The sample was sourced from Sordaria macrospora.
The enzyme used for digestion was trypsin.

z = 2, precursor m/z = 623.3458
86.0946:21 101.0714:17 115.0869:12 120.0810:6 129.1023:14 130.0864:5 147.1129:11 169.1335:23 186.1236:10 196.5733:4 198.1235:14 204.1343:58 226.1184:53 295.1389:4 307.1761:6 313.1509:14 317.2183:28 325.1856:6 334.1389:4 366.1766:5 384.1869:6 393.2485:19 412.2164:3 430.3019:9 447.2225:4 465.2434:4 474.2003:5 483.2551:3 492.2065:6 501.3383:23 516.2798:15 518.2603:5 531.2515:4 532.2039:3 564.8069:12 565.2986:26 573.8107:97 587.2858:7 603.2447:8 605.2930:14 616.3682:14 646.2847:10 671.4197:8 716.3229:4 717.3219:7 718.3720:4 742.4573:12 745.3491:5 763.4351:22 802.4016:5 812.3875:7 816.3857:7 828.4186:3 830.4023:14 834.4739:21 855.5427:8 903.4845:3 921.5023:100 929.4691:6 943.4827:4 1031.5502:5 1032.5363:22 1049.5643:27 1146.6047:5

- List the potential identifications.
  VPQSAFDALIGK
ID confidence: almost certain

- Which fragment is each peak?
  - 86.0946: immonium L/I
- 101.0714: immonium Q
- 120.0810: immonium F
- 129.1023: y1-H2O
- 130.0864: y1-NH3
- 147.1129: y1
- 169.1335: a2
- 186.1236: y2-H2O
- 198.1235: PQ-CO internal
- 204.1343: y2
- 226.1184: PQ internal
- 295.1389: PQS-H2O internal
- 307.1761: b3-H2O
- 313.1509: PQS internal
- 317.2183: y3
- 325.1856: b3
- 334.1389: AFD internal
- 384.1869: PQSA internal
- 412.2164: b4
- 430.3019: y4
- 447.2225: FDAL internal
- 465.2434: b5-H2O
- 483.2551: b5
- 501.3383: y5
- 516.2798: y10-H2O(2+)
- 531.2515: PQSAF internal
- 564.8069: y11-H2O(2+)
- 565.2986: y11-NH3(2+)
- 573.8107: y11(2+)
- 616.3682: y6
- 646.2847: PQSAFD internal
- 745.3491: b7
- 763.4351: y7
- 816.3857: b8
- 834.4739: y8
- 903.4845: y9-H2O
- 921.5023: y9
- 929.4691: b9
- 1031.5502: y10-H2O
- 1032.5363: y10-NH3
- 1049.5643: y10
- 1146.6047: y11

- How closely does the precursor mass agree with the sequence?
  A theoretical m/z of 623.3455 puts the error at +0.4 ppm.

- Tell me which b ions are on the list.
  b3, b4, b5, b7, b8 and b9.

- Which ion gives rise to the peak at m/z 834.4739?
  m/z 834.4739 is labelled y8, which refers to the last 8 residues (AFDALIGK), charge 1+.

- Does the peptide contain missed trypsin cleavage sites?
  None.